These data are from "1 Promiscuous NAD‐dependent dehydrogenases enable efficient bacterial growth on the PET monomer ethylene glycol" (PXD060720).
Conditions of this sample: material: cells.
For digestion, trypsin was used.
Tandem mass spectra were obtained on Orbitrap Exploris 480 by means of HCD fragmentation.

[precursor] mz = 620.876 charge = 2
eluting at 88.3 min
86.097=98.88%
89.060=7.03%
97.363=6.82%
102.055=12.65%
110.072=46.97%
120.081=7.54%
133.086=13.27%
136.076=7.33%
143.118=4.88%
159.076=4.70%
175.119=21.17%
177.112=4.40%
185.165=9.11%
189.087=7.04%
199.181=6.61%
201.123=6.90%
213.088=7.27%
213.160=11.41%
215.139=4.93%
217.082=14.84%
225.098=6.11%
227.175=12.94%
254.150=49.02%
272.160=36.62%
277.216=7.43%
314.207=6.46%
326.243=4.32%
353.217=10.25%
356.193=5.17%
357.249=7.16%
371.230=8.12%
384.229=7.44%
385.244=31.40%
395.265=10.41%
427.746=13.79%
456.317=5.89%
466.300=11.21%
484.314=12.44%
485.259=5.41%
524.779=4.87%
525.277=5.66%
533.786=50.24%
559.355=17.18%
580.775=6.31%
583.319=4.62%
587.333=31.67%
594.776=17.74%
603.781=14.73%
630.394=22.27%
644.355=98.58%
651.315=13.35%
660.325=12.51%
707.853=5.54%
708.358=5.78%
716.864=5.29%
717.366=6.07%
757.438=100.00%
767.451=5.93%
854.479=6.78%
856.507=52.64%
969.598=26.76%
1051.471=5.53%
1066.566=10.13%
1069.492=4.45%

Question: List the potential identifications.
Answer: ASILVLGPMLAR (secure, 99%)

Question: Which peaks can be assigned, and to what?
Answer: 757.438 (y7), 86.097 (L/I immonium), 644.355 (y6), 856.507 (y8), 254.150 (b3-H2O), 272.160 (b3), 587.333 (y5), 385.244 (b4), 969.598 (y9), 175.119 (y1), 227.175 (internal IL), 484.314 (b5), 213.160 (internal LV), 466.300 (b5-H2O), 185.165 (internal LV-CO), 357.249 (a4), 201.123 (internal SI), 199.181 (internal IL-CO), 314.207 (internal SIL), 456.317 (a5), 159.076 (b2), 326.243 (internal ILV)